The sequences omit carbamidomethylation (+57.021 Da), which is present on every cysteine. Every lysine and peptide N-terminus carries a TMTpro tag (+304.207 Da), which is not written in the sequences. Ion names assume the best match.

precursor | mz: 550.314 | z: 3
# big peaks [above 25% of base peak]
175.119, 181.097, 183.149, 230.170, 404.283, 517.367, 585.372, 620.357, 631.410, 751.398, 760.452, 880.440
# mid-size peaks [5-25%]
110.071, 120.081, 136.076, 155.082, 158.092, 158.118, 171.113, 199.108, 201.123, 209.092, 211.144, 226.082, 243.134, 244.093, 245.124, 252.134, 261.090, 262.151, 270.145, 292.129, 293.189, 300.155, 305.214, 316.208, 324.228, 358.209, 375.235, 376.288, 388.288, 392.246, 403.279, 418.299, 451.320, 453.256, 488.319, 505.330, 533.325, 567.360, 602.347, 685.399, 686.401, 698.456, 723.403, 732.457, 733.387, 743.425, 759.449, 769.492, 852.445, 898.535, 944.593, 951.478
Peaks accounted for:
ion	m/z
y1+ +R	175.119
y2+ +S	262.151
y3+ +L	375.235
y4+ +I	488.319
y5+ +P	585.372
y5++	293.189
y6+ +L	698.456
y7+ +A	769.492
y8+ +E	898.535
b1+ +V	404.283
b2+ +E	533.325
b3+ +S	620.357
b4+ +M	751.398
b5+ +E	880.440
b6+ +A	951.478
y1-NH3+	158.092
y2-NH3+	245.124
y3-NH3+	358.209
y5-H2O+	567.360
b3-H2O+	602.347
b4-H2O+	733.387
a1+	376.288
a2+	505.330
a4+	723.403
a5+	852.445
int. LP-CO	183.149
int. LS	201.123
int. LP	211.144
int. ME	261.090
int. LPI	324.228
whole tag	305.214
Rank 1: VESMEALPILSR
Est. probability: 0.99
Molecular formula: C66[13C]7H126N16[15N]2O22S; Explained intensity: 53%; Bond coverage: 11 of 11; Protein match: Calmodulin-regulated spectrin-associated protein 1 (CAMSAP1, Q5T5Y3); Protein positions: 1425-1436; Measured neutral mass: 1647.920 Da; Order not fixed by the main ion series: none

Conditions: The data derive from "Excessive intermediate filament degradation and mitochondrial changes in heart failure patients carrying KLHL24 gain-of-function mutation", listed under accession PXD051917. Material from Homo sapiens was analysed. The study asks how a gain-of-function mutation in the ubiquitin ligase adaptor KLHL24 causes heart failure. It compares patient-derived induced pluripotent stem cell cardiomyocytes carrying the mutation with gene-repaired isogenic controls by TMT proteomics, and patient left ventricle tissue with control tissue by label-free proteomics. Peptides were produced with trypsin as the protease. For these measurements the instrument was Orbitrap Exploris 480 and fragmentation was done by HCD.